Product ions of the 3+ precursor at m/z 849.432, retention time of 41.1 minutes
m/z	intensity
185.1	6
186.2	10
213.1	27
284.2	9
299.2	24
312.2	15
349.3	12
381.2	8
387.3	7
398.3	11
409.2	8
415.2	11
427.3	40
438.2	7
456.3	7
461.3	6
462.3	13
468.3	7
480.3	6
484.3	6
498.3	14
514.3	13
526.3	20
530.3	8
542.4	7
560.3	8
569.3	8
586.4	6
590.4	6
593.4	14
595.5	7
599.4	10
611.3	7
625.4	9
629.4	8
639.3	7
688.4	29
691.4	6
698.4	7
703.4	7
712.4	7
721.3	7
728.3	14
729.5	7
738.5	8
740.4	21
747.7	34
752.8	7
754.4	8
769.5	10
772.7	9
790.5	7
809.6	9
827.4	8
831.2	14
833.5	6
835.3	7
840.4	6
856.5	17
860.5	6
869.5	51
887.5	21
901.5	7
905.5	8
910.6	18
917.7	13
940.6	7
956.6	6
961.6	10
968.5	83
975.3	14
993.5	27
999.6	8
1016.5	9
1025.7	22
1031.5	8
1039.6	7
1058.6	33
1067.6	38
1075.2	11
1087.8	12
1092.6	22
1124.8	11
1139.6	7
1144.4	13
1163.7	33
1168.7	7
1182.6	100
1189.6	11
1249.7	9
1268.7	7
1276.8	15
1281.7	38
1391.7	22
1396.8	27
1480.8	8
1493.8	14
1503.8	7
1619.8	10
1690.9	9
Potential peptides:
#1 NAIVVTEEADLDIAVHSAVMSSFK, probability 99%
Modifications: none | Chemical formula: C111H180N28O38S | Cleavages seen: 16 of 23 | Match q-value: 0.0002 | Precursor neutral mass: 2545.274 Da
What each peak is: {"468.3": "y4", "599.4": "y5", "698.4": "y6", "769.5": "y7", "993.5": "y9", "1092.6": "y10", "1163.7": "y11", "1276.8": "y12", "639.3": "y12²⁺", "1391.7": "y13", "1619.8": "y15", "910.6": "y17²⁺", "975.3": "y18²⁺", "1025.7": "y19²⁺", "1075.2": "y20²⁺", "1124.8": "y21²⁺", "186.2": "b2", "299.2": "b3", "398.3": "b4", "728.3": "b14²⁺", "901.5": "y17-H2O²⁺", "1016.5": "y19-H2O²⁺", "480.3": "b5-NH3", "856.5": "y8 or b8", "1690.9": "y16 or b16"}

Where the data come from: The sample: run type: fraction series; organism: Candidatus Nanohaloarchaeum antarcticus with Halorubrum lacusprofundi (enrichment co-culture); material: cells (whole cell protein extract); extract: SDS-PAGE gel slice, in-gel trypsin digest; fraction: gel slice 52-95 kDa. Digestion of the proteins employed trypsin. Measurements were performed with Orbitrap Fusion Lumos as the instrument. Fragments were measured at unit resolution, so match them within 0.5 m/z.